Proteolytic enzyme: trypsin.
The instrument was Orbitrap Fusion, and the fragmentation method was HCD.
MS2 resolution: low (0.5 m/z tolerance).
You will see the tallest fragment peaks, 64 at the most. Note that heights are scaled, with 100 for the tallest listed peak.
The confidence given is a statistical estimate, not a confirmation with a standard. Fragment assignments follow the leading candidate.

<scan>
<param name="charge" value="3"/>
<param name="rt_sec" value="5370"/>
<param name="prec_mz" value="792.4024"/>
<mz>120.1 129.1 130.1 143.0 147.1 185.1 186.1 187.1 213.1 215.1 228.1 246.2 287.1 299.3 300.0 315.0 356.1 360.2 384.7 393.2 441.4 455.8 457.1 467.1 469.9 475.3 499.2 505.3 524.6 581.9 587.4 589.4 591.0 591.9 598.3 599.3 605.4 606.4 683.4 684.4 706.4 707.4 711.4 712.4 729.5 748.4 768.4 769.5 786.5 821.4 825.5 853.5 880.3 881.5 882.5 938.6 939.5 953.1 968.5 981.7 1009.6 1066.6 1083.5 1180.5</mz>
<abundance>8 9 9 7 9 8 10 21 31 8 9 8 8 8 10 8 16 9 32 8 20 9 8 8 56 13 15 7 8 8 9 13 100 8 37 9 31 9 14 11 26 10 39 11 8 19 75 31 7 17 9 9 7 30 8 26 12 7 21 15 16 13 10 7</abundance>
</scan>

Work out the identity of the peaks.
147.1 -> y1 +K | 246.2 -> y2 +V | 393.2 -> y3 +F | 605.4 -> y5 +PD | 706.4 -> y6 +T | 821.4 -> y7 +D | 968.5 -> y8 +F | 1083.5 -> y9 +D | 1180.5 -> y10 +P | 591.0 -> y10^2+ | 228.1 -> b2 +RA | 143.0 -> b3^2+ +G | 499.2 -> b5 +VD | 711.4 -> b7 +VI | 768.4 -> b8 +G | 384.7 -> b8^2+ | 881.5 -> b9 +L | 441.4 -> b9^2+ | 938.6 -> b10 +G | 469.9 -> b10^2+ | 1009.6 -> b11 +A | 505.3 -> b11^2+ | 1066.6 -> b12 +G | 880.3 -> y17-18^2+ | 589.4 -> b13-18^2+ | 853.5 -> a9 | 129.1 -> y1-18 or a1 | 598.3 -> b6 or b13^2+ | 786.5 -> precursor-18^3+ | 120.1 -> F immonium | 606.4 -> y5 isotope | 707.4 -> y6 isotope | 712.4 -> b7 isotope | 769.5 -> b8 isotope | 882.5 -> b9 isotope | 939.5 -> b10 isotope

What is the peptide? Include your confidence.
RAGVDVIGLGAGEPDFDTPDFVK (confidence 99%)

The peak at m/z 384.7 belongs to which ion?
m/z 384.7 is due to b8^2+, that is, the first 8 residues (RAGVDVIG), charge 2+.

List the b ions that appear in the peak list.
b2, b3, b5, b7, b8, b9, b10, b11 and b12.

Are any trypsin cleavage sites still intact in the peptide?
The chain stayed uncut after R1, which makes 1.

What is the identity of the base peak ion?
m/z 591.0 is due to y10^2+, that is, the last 10 residues (PDFDTPDFVK), charge 2+.